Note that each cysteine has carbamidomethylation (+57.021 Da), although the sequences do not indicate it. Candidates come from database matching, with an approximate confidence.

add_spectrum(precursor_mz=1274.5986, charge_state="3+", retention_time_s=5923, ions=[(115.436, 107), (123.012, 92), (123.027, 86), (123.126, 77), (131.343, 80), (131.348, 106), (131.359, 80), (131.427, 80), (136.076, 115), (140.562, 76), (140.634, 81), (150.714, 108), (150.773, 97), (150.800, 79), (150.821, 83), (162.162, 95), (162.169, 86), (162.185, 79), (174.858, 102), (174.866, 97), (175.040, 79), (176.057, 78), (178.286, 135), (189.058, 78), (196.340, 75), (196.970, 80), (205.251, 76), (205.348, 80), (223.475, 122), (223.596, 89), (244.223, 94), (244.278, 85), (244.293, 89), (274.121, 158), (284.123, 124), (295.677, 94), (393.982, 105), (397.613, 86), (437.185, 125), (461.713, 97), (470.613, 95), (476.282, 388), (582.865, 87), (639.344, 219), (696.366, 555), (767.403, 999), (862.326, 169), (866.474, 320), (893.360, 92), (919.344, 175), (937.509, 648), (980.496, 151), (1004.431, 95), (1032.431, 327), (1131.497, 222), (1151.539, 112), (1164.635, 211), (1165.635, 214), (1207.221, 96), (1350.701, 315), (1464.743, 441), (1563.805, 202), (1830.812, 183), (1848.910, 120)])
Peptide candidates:
1. IGESEDCAGIVSFLCSPDASYVNGENIAVAGYSTRL 90%
Chemical formula: C163H253N43O59S2
Monoisotopic mass: 3820.7560 Da
Precursor error: +4.7 ppm
Explained intensity: 58%
Protein match: Dehydrogenase/reductase SDR family member 2, mitochondrial (DHRS2, Q13268)
Residues: 245-280
Species: Homo sapiens
Explained peaks:
mz,ion
476.28,y(4)
639.34,y(5)
696.37,y(6)
767.40,y(7)
866.47,y(8)
937.51,y(9)
1164.64,y(11)
1350.70,y(13)
1464.74,y(14)
1563.81,y(15)
862.33,b(8)
919.34,b(9)
1032.43,b(10)
1131.50,b(11)
1004.43,a(10)
274.12,LC internal
284.12,PDA internal
136.08,Imm-Y
1165.64,y(11) isotope

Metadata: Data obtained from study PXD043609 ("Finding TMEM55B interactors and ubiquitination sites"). The biological source of the sample is Homo sapiens. The study asks how the lysosomal protein TMEM55B coordinates cellular responses to oxidative stress. GFP-tagged TMEM55B (wild type or the PPXY-motif mutant P66A) was immunoprecipitated from U2OS cells treated with or without sodium arsenite, and the interactors and ubiquitination sites of TMEM55B were identified by mass spectrometry. Sample conditions: strain: U2OS; material: cells; genotype: overexpression of TMEM55B-GFP; extract: GFP immunoprecipitation, gel bands. The sample was digested using trypsin. The measurements used Orbitrap Fusion Lumos as the mass spectrometer and HCD for fragmentation.